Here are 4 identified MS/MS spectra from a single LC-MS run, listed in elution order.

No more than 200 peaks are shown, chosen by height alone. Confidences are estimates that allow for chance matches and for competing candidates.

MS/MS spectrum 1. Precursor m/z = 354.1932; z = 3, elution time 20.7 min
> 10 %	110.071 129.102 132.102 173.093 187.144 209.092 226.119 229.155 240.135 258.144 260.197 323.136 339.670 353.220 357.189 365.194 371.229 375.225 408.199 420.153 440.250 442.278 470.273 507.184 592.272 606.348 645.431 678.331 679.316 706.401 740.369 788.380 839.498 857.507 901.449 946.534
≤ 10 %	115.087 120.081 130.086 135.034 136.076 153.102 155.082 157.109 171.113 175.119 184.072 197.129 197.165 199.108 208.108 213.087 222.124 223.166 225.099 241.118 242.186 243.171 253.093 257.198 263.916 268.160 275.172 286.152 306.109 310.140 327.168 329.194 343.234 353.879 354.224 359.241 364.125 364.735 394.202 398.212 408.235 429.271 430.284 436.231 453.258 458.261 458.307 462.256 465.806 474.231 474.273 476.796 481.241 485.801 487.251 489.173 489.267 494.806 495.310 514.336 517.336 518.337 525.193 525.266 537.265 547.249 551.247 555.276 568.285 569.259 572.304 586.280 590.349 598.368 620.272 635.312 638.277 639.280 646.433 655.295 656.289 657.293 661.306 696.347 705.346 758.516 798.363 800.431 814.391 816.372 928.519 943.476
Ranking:
* KEISNNDKL 90%
Interpreted peaks:
y1: 132.102
b2-H2O: 240.135
b2-NH3: 241.118
y2-H2O: 242.186
y2-NH3: 243.171
b2: 258.144
y2: 260.197
a3: 343.234
b3: 371.229
y3: 375.225
b4-H2O: 440.250
b4: 458.261
y4: 489.267
b5-NH3: 555.276
b5: 572.304
y5-NH3: 586.280
Likely interfering peptide: REALKSDKL/3 at m/z 353.88, with b2 286.152, b3 357.189, y4 462.256, b4 470.273, y5 590.349, b5 598.368, b7 800.431, b8 928.519

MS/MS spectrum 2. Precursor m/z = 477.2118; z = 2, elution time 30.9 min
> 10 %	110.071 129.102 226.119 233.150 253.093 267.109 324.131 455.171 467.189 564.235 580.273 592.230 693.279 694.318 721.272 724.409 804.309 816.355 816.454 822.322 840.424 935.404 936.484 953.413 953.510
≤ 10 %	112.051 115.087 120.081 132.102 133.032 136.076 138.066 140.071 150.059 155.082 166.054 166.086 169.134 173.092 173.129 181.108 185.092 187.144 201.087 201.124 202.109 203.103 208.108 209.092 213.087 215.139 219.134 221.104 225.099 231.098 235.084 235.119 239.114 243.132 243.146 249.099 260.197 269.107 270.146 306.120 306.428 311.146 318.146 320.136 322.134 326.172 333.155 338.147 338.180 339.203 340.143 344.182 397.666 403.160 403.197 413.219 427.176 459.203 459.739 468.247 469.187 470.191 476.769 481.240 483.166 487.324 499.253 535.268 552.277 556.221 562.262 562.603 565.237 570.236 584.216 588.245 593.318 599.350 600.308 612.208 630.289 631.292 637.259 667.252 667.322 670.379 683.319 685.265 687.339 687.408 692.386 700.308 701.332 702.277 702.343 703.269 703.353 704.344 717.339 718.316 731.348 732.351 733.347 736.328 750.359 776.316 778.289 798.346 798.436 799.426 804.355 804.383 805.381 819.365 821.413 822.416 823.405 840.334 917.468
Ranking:
* HDAMHETL 99%
Interpreted peaks:
immonium H: 110.071
y1: 132.102
ET-CO internal: 203.103
ET-H2O internal: 213.087
y2-H2O: 215.139
a2: 225.099
ET internal: 231.098
y2: 233.150
b2-H2O: 235.084
b2: 253.093
MH internal: 269.107
b3-H2O: 306.120
b3: 324.131
AMH internal: 340.143
y3-H2O: 344.182
a4: 427.176
b4: 455.171
AMHE internal: 469.187
AMHE internal isotope: 470.191
y4-H2O: 481.240
y4: 499.253
a5: 564.235
a5 isotope: 565.237
b5: 592.230
y5: 630.289
y5 isotope: 631.292
y6-H2O: 683.319
a6: 693.279
y6: 701.332
b6-H2O: 703.269
b6: 721.272
y7-H2O: 798.346
b7-H2O: 804.309
y7: 816.355
b7: 822.322
p: 953.413
Likely interfering peptide: HEAEINKL/2 at m/z 477.26, with y2 260.197, b2 267.109, b3 338.147, b4 467.189, y4 487.324, b5 580.273, y6 687.408, b6 694.318, b7 822.416

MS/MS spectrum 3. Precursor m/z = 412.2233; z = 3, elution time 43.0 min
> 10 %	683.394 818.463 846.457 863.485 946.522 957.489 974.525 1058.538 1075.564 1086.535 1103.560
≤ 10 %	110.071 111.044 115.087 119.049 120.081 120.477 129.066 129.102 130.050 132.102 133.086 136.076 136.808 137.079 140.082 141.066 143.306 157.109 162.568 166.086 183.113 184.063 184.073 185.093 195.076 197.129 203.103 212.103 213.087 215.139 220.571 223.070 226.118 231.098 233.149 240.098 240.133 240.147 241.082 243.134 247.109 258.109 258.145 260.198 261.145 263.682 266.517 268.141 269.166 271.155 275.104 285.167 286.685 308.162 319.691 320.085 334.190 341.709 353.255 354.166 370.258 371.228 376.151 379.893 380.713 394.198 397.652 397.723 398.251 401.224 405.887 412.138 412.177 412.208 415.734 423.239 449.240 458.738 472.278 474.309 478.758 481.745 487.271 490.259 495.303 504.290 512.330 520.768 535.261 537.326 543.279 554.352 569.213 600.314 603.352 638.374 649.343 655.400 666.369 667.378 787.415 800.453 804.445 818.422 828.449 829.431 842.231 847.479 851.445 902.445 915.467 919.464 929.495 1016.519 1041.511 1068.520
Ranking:
* RQLREYQEL 99%
Interpreted peaks:
y1: 132.102
immonium Y: 136.076
immonium Y isotope: 137.079
QE-H2O internal: 240.098
y2-H2O: 243.134
QE internal: 258.109
y2: 261.145
b2-NH3: 268.141
b4-NH3++: 269.166
b2: 285.167
a3: 370.258
b3: 398.251
b7-H2O++: 478.758
b4-NH3: 537.326
b8-H2O++: 543.279
b4: 554.352
a5: 655.400
b5-NH3: 666.369
b5-NH3 isotope: 667.378
b5: 683.394
a6: 818.463
b6-H2O: 828.449
b6-NH3: 829.431
b6: 846.457
a7: 946.522
b7-NH3: 957.489
b7: 974.525
a8: 1075.564
b8-NH3: 1086.535
b8: 1103.560

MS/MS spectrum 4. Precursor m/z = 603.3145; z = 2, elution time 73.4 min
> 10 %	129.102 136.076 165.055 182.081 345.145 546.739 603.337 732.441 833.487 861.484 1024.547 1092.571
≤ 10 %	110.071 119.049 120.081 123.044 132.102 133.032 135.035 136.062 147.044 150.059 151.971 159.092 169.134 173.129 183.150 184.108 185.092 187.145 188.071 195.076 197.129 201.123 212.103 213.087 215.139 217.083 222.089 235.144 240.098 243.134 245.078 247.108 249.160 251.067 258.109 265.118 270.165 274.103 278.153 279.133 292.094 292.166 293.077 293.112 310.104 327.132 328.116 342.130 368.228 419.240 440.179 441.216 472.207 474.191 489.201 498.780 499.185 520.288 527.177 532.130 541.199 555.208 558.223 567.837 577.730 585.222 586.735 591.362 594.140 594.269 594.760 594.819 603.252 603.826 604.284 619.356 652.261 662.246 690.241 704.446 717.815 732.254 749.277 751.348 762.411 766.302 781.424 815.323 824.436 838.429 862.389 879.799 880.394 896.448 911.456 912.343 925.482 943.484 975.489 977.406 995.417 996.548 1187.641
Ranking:
* VYRTVIEYY 99%
Interpreted peaks:
immonium Y: 136.076
TV-CO internal: 173.129
y1: 182.081
TV internal: 201.123
IE-CO internal: 215.139
a2: 235.144
IE internal: 243.134
EY-CO internal: 265.118
EY internal: 293.112
y2: 345.145
b3: 419.240
y3: 474.191
b4: 520.288
a5: 591.362
b5: 619.356
a6: 704.446
b6: 732.441
a7: 833.487
b7: 861.484
y7-H2O: 925.482
y7: 943.484
a8: 996.548
b8: 1024.547
Likely interfering peptide: NPDEFYYKM/2 at m/z 603.76, with y1 150.059, b2 212.103, y2 278.153, b3 327.132, y3 441.216, y4 604.284, y5 751.348, b6 766.302, y6 880.394, y7 995.417

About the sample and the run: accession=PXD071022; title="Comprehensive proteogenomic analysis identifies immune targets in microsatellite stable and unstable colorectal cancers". The specimen is from Homo sapiens. The sample: material: primary tumor tissue (large intestine); clinical group: colorectal adenocarcinoma; extract: HLA class I peptides (W6/32 immunoprecipitation). A protease was not used on the sample before the peptides were measured. Tandem mass spectra were obtained on Orbitrap Ascend.